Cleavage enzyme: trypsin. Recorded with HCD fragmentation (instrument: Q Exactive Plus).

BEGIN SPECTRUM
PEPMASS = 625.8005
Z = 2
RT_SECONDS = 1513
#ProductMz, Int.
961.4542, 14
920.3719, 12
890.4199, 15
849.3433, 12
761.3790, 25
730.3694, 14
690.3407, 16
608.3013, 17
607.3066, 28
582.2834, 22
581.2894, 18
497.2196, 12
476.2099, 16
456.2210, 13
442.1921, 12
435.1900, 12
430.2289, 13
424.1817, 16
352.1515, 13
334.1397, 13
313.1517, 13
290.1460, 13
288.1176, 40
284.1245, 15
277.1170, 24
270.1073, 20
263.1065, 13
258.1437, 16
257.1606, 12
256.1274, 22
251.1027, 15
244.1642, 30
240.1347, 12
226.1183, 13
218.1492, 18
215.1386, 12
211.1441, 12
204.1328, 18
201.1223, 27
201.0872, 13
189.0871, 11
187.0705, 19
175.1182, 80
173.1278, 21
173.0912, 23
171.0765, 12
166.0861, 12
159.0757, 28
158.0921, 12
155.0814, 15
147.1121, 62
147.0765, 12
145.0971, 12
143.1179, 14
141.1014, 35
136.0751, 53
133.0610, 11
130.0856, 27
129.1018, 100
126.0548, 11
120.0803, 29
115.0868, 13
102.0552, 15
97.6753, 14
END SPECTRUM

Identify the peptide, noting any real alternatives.
TSTAQ(deam)ATIGEDR (confidence 90%)

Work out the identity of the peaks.
102.0552 = imm(E), 158.0921 = y1-17, 171.0765 = b2-18, 175.1182 = y1, 189.0871 = b2, 290.1460 = y2, 476.2099 = y4, 690.3407 = y6, 761.3790 = y7, 890.4199 = y8, 961.4542 = b10

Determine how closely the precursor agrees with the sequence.
+6.3 ppm, based on a calculated m/z of 625.7966.

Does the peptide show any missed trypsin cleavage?
Count: 0.

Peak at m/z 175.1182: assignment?
m/z 175.1182 is y1: the last residue (R), charge 1+.

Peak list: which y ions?
y1, y2, y4, y6, y7 and y8.